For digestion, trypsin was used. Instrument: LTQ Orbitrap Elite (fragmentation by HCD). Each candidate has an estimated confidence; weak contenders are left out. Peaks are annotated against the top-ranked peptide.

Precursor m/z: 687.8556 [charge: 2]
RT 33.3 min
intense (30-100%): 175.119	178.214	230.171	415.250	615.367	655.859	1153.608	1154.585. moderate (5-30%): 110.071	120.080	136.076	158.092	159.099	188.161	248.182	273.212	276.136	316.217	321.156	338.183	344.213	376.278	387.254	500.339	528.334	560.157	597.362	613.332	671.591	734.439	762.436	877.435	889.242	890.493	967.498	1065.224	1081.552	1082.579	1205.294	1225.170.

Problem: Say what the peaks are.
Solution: y(1)+ 175.119, y(2)+ 338.183, b(1)+ 344.213, b(2)+ 415.250, b(3)+ 528.334, b(4)+ 615.367, b(5)+ 762.436, b(6)+ 890.493, y(1)-NH3+ 158.092, y(2)-NH3+ 321.156, y(8)-CH4SO+ 967.498, b(4)-H2O+ 597.362, a(1)+ 316.217, a(2)+ 387.254, a(3)+ 500.339, a(5)+ 734.439, precursor-CH4SO++ 655.859, imm F 120.080, imm Y 136.076, intact tag 230.171

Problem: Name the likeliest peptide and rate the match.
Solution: {"[+229.1629]-NAISFQM[+15.9949]YR": "99%"}

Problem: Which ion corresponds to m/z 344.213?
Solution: Identity of m/z 344.213: b(1)+ - the first residue (N), charge 1+.

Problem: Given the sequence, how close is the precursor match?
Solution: The theoretical m/z is 687.8555, which gives an error of +0.1 ppm.

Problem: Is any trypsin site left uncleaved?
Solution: There are none.